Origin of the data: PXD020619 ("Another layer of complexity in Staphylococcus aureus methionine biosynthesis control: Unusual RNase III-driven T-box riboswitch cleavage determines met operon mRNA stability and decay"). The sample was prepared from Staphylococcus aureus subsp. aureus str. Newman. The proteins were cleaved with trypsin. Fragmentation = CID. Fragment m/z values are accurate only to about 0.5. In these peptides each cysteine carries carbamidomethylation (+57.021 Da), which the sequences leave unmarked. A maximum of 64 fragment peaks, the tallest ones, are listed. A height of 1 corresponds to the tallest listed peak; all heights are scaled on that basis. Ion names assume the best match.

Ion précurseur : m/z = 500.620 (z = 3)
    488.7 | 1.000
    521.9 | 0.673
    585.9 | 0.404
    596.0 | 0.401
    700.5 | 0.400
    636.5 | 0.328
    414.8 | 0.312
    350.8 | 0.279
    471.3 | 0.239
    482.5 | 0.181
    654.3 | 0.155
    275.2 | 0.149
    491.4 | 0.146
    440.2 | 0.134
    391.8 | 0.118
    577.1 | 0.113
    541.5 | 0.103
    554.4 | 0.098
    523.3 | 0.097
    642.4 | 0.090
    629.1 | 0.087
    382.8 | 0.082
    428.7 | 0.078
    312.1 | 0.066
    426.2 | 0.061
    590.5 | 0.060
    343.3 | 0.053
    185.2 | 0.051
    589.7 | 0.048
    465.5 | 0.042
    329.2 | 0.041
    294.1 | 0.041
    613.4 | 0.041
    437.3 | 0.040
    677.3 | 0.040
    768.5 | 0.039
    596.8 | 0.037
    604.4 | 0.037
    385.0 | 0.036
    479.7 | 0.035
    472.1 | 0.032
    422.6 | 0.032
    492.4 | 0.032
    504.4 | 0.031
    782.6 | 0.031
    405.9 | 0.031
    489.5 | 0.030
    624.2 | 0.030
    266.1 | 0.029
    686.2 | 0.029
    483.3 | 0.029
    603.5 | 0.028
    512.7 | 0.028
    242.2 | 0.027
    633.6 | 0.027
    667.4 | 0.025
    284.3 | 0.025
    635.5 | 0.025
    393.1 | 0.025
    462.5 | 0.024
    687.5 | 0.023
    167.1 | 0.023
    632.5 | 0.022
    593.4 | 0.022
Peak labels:
y2 275.2
b3-H2O 312.1
y6^2+ 350.8
b7-H2O^2+ 391.8
y7^2+ 414.8
b4-H2O or b8-H2O^2+ 440.2
y8^2+ 471.3
y9^2+ 521.9
y10^2+ 585.9
y11^2+ 642.4
b6-H2O 654.3
y6 700.5
Best hit: ESIQTLKPVNDKK, 99%
Modifications: none | Molecular formula: C65H114N18O22 | Cleavages seen: 7 of 12 | Species: Staphylococcus aureus | Stretches of unproven order: E1-S2, P8-D11